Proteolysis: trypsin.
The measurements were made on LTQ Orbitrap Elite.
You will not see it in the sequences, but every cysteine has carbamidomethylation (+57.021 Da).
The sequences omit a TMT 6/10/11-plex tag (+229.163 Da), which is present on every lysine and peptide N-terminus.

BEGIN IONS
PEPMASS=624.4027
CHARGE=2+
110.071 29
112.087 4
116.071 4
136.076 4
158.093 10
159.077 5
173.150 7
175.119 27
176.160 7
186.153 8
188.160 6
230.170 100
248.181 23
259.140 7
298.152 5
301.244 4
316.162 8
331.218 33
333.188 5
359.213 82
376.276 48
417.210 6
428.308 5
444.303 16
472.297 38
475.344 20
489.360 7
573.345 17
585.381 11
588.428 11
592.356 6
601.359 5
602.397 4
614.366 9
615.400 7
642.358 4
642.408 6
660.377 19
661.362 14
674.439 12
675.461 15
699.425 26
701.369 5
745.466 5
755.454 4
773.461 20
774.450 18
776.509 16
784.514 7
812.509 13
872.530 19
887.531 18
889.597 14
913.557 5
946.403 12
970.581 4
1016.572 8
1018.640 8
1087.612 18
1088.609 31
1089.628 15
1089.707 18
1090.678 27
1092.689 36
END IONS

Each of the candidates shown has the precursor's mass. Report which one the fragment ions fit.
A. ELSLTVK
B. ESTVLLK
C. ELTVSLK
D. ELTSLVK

Pick D, ELTSLVK. How many b and y ions does each candidate match? 8 for A, 5 for B, 9 for C and 12 for D.

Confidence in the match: 0.99
Fragment annotation: 230.170 = tag ion | 359.213 = b1 | 376.276 = y1 | 472.297 = b2 | 331.218 = a1 | 773.461 = b5 | 475.344 = y2 | 872.530 = b6 | 660.377 = b4 | 573.345 = b3 | 444.303 = a2 | 776.509 = y5 | 675.461 = y4 | 889.597 = y6 | 588.428 = y3 | 615.400 = prec-H2O²⁺ | 745.466 = a5 | 755.454 = b5-H2O